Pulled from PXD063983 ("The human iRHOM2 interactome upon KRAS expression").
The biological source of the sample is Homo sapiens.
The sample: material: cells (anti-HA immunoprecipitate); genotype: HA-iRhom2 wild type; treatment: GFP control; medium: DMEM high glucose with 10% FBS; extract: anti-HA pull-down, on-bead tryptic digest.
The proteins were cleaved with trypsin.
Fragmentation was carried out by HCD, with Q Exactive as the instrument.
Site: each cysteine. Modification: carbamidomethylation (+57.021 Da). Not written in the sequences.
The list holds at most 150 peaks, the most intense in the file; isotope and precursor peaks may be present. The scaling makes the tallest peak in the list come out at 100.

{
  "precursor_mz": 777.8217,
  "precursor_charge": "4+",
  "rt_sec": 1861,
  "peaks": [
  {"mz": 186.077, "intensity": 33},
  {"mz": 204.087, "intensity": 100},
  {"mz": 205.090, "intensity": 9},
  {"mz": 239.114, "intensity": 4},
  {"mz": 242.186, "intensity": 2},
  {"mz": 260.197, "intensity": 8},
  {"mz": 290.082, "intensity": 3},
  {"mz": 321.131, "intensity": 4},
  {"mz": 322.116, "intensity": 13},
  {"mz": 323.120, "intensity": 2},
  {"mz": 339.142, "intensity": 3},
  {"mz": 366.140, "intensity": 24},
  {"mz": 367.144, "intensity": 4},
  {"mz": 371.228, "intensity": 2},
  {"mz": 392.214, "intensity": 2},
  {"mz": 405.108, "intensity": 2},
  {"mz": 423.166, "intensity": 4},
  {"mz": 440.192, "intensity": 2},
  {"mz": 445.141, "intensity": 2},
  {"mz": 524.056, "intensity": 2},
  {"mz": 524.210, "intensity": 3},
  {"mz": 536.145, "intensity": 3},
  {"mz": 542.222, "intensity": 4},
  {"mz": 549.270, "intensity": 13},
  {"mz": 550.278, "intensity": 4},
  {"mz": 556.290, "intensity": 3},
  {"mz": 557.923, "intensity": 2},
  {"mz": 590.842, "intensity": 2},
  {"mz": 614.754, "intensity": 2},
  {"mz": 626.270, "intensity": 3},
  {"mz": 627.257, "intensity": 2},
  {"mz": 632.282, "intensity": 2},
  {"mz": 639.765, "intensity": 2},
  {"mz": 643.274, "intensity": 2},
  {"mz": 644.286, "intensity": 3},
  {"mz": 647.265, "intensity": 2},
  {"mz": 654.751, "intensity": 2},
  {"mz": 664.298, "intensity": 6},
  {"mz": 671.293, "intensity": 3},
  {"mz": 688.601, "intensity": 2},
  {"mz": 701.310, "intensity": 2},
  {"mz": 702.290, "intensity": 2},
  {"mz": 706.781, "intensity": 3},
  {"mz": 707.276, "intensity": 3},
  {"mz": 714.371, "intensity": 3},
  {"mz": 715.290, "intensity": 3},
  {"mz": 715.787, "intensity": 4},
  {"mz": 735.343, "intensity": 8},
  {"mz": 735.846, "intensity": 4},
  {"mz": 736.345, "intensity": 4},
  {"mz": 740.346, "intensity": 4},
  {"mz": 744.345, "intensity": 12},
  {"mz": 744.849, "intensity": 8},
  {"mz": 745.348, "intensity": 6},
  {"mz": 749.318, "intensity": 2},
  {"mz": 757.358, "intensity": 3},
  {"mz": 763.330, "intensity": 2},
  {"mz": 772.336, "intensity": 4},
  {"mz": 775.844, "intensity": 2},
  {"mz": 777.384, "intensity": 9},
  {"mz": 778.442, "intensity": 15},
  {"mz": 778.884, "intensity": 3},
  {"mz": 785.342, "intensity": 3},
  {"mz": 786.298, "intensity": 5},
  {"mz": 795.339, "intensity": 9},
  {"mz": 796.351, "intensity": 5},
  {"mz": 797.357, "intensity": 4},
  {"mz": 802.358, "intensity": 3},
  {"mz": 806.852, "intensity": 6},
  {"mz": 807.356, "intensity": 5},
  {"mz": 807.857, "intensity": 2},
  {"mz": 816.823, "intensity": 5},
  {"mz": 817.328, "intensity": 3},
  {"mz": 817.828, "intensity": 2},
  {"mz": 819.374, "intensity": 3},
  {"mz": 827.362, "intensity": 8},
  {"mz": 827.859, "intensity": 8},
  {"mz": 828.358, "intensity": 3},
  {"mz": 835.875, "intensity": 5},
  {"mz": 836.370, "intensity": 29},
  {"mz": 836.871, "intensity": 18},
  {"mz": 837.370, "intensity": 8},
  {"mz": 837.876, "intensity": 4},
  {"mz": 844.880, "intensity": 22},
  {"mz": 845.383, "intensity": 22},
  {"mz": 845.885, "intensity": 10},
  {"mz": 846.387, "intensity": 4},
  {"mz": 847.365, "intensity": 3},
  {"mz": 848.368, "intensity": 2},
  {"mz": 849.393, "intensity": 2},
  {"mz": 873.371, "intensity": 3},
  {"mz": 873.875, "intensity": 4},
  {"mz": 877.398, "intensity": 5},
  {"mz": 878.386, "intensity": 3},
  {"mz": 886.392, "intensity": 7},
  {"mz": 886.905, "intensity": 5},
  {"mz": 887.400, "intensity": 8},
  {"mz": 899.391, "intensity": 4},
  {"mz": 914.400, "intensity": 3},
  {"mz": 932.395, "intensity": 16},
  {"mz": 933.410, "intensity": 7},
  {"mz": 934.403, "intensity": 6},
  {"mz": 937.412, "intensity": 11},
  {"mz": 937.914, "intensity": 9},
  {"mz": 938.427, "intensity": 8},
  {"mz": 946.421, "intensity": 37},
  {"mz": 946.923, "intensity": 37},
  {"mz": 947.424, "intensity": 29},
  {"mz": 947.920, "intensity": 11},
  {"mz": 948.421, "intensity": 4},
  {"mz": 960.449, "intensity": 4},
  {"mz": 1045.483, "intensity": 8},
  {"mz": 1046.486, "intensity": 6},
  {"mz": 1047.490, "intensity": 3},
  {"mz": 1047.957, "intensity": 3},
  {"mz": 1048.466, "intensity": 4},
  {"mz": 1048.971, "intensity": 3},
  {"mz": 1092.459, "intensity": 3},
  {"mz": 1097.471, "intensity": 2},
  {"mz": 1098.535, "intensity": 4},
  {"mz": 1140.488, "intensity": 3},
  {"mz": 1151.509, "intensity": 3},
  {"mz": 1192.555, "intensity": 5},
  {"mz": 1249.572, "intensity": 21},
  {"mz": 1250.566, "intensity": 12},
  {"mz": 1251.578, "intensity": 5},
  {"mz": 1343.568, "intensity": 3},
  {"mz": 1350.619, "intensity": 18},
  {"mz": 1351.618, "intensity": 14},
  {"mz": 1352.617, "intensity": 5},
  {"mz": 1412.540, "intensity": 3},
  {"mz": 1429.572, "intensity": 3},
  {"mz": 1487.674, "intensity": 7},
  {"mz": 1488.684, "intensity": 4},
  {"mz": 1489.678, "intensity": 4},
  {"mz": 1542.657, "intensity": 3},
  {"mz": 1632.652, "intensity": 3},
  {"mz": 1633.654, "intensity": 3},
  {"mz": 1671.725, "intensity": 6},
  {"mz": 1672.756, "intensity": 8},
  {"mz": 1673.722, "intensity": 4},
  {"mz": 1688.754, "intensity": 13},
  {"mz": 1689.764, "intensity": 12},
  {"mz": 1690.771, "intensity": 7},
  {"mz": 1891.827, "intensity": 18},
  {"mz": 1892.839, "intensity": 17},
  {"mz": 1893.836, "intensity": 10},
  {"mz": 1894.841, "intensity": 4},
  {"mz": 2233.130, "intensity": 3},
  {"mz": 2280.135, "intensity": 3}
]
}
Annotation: oxonium HexNAc at 204.087, Y1²⁺ M+1 at 946.923, Y1²⁺ at 946.421, oxonium HexNAc-H2O at 186.077, Y1²⁺ M+2 at 947.424, oxonium HexHexNAc at 366.140, Y0²⁺ at 844.880, Y0²⁺ M+1 at 845.383, y10 at 1249.572, y11 at 1350.619, Y1 at 1891.827, Y1 M+1 at 1892.839, y7 at 932.395, y11 M+1 at 1351.618, b3-NH3 at 322.116, y4 at 549.270, Y0 at 1688.754, Y0 M+1 at 1689.764, y12²⁺ at 744.345, y10 M+1 at 1250.566, Y1²⁺ M+3 at 947.920, Y1 M+2 at 1893.836, Y0²⁺ M+2 at 845.885, oxonium HexNAc M+1 at 205.090, y6 at 795.339, y2 at 260.197, y12-H2O²⁺ at 735.343, y8 at 1045.483, y12²⁺ M+1 at 744.849, Y0 M+2 at 1690.771, y12 at 1487.674, y12²⁺ M+2 at 745.348, y8 M+1 at 1046.486, y5 at 664.298, b8-NH3 at 877.398, y10 M+2 at 1251.578, y11 M+2 at 1352.617, y9 at 1192.555, HT internal at 239.114, b7-NH3 at 740.346, y12-H2O²⁺ M+1 at 735.846, y12-H2O²⁺ M+2 at 736.345, y12 M+1 at 1488.684, y4 M+1 at 550.278, b4-NH3 at 423.166, Y2²⁺ M+1 at 1048.466, Y0²⁺ M+3 at 846.387, b12²⁺ M+1 at 715.787, oxonium HexHexNAc M+1 at 367.144, Y1 M+3 at 1894.841, y12 M+2 at 1489.678, b3-H2O at 321.131, b7 at 757.358, b6 at 644.286, b13 at 1542.657, y8 M+2 at 1047.490, b10 at 1140.488, y7-H2O at 914.400, Y2²⁺ at 1047.957, b12 at 1429.572, Y2²⁺ M+2 at 1048.971, b3 at 339.142, b12-NH3 at 1412.540, b6-H2O at 626.270, MDCE internal at 536.145, b12-NH3²⁺ at 706.781, b12²⁺ at 715.290, CE internal at 290.082, b6-NH3 at 627.257, b3-NH3 M+1 at 323.120, DCE internal at 405.108, y5-NH3 at 647.265, y3-H2O at 371.228, y2-H2O at 242.186
Peptide call: SN[Glycan:HexNAc3Hex5]HTGFLHMDCEIK
Reliability: 90%
Runners-up: none found
Monoisotopic mass: 3107.2469 Da; Mass error: +3.5 ppm; Intensity explained: 68%; Bond coverage: 11 of 13; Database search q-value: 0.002; Protein: Inactive rhomboid protein 2 (RHBDF2, Q6PJF5); Neutral mass: 3107.258 Da